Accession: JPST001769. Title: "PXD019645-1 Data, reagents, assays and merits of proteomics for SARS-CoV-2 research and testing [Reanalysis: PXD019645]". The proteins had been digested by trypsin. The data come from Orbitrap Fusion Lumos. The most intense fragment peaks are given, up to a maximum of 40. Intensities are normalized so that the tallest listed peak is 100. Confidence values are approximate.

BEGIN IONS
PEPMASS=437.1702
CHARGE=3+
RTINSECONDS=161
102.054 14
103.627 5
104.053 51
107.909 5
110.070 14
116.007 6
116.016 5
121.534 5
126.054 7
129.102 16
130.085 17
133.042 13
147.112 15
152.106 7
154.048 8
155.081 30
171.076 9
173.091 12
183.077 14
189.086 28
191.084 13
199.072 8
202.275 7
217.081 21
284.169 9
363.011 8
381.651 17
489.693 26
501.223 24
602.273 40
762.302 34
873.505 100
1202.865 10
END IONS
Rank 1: EAMSEC(+57.02)TGC(+57.02)HK (almost certain)
Calculated monoisotopic mass: 1308.4897 Da
Backbone bonds with an ion: 6 of 10
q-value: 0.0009
Observed mass: 1308.489 Da
Residues the ladder does not order: E1-M3, S4-E5, G8-C9
Peak labels:
102.054: a(1)
104.053: imm. M
110.070: imm. H
129.102: y(1)-H2O
130.085: y(1)-NH3
133.042: imm. C(cam)
147.112: y(1)
173.091: a(2)
183.077: b(2)-H2O
189.086: internal-SE-CO
199.072: internal-SE-H2O
217.081: internal-SE
284.169: y(2)
381.651: y(6)^2
489.693: y(8)^2
501.223: y(4)
602.273: y(5)
762.302: y(6)